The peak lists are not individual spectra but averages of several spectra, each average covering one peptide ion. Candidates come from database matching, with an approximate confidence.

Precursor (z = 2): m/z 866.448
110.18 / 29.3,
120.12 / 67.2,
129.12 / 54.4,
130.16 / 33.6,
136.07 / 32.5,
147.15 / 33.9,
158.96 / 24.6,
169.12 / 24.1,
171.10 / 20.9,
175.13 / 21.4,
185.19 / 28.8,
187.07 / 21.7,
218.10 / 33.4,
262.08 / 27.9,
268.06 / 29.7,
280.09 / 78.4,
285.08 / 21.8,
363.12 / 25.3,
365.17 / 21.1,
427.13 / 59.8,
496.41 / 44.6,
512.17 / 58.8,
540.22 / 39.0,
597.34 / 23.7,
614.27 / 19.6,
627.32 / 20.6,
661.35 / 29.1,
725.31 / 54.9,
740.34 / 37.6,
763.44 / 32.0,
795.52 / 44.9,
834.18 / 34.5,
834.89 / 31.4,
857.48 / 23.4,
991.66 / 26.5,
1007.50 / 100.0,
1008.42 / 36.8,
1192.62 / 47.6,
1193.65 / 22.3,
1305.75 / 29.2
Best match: AAHM(+15.99)LGQPAVLDFFAK
Chance of being right: 0.99
Alternatives: none
Mods: oxidation on M4
Formula: C80H122N20O21S
Calculated monoisotopic mass: 1730.8814 Da
Explained intensity: 65%
Bond coverage: 12 of 15
Residues the ladder does not order: P8-V10
Fragment assignments:
110.18 / 29.3 [Imm-H],
120.12 / 67.2 [Imm-F],
129.12 / 54.4 [y1-H2O],
130.16 / 33.6 [n/a],
136.07 / 32.5 [n/a],
147.15 / 33.9 [y1],
158.96 / 24.6 [n/a],
169.12 / 24.1 [n/a],
171.10 / 20.9 [n/a],
175.13 / 21.4 [n/a],
185.19 / 28.8 [n/a],
187.07 / 21.7 [n/a],
218.10 / 33.4 [y2],
262.08 / 27.9 [b3-H2O],
268.06 / 29.7 [n/a],
280.09 / 78.4 [b3],
285.08 / 21.8 [n/a],
363.12 / 25.3 [n/a],
365.17 / 21.1 [y3],
427.13 / 59.8 [b4],
496.41 / 44.6 [n/a],
512.17 / 58.8 [y4],
540.22 / 39.0 [b5],
597.34 / 23.7 [b6],
614.27 / 19.6 [n/a],
627.32 / 20.6 [y5],
661.35 / 29.1 [n/a],
725.31 / 54.9 [b7],
740.34 / 37.6 [y6],
763.44 / 32.0 [n/a],
795.52 / 44.9 [y14++],
834.18 / 34.5 [n/a],
834.89 / 31.4 [n/a],
857.48 / 23.4 [precursor-H2O++],
991.66 / 26.5 [n/a],
1007.50 / 100.0 [y9],
1008.42 / 36.8 [y9 iso1],
1192.62 / 47.6 [y11],
1193.65 / 22.3 [y11 iso1],
1305.75 / 29.2 [y12]

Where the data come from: The sample was taken from Zea mays. The method of fragmentation was HCD. Fragments were measured at unit resolution, so match them within 0.5 m/z.